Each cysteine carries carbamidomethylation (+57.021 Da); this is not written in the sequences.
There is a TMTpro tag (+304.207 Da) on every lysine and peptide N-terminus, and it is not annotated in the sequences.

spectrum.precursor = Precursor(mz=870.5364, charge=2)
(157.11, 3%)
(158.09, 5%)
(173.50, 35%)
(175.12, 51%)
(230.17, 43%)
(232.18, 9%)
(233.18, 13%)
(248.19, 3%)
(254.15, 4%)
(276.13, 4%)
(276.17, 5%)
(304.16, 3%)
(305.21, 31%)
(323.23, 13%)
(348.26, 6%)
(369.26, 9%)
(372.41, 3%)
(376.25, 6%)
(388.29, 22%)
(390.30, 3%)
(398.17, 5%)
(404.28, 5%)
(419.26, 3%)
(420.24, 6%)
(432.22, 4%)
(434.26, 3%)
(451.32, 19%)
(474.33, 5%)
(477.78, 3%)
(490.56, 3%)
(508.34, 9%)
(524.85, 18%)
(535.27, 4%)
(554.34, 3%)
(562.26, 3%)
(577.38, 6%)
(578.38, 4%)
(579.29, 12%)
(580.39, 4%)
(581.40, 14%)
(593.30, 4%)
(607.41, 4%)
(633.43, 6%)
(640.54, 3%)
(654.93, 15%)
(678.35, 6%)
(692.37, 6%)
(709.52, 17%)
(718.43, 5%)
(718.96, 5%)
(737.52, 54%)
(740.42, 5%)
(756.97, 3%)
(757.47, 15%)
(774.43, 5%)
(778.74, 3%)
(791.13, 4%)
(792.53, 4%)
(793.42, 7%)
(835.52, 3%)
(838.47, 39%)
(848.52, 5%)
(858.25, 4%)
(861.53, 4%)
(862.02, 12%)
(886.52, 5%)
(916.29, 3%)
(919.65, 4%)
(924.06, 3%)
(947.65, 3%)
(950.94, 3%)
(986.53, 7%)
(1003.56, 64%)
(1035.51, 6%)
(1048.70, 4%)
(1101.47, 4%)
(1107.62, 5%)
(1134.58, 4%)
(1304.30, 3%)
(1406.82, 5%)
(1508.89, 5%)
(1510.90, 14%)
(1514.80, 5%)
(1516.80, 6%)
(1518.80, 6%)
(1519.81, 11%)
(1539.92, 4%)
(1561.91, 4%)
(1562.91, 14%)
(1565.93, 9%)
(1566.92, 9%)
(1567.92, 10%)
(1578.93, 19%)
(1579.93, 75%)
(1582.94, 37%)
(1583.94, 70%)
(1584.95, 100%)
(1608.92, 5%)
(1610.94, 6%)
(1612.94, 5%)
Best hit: KPITIFQER
Certainty: secure, 99%
Modifications: only the fixed ones
Chemical formula: C68[13C]14H136N16[15N]4O20
Monoisotopic mass: 1739.0591 Da
Error: -0.5 ppm
Matched intensity: 29%
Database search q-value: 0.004
Observed mass: 1739.058 Da
What each peak is:
* 157.11 = y1-H2O
* 158.09 = y1-NH3
* 175.12 = y1
* 304.16 = y2
* 305.21 = whole tag
* 432.22 = y3
* 524.85 = b4++
* 562.26 = y4-NH3
* 579.29 = y4
* 581.40 = b5++
* 654.93 = b6++
* 692.37 = y5
* 709.52 = a1
* 718.96 = b7++
* 737.52 = b1
* 793.42 = y6
* 861.53 = p-H2O++
* 862.02 = p-NH3++
* 919.65 = a3
* 947.65 = b3
* 986.53 = y8-NH3
* 1003.56 = y8
* 1048.70 = b4

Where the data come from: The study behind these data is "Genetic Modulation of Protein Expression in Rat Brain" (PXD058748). The sample was sourced from Rattus norvegicus. Sample details: material: whole brain. The protein sample was treated with trypsin for digestion. How were the spectra acquired? On Orbitrap Fusion, using HCD.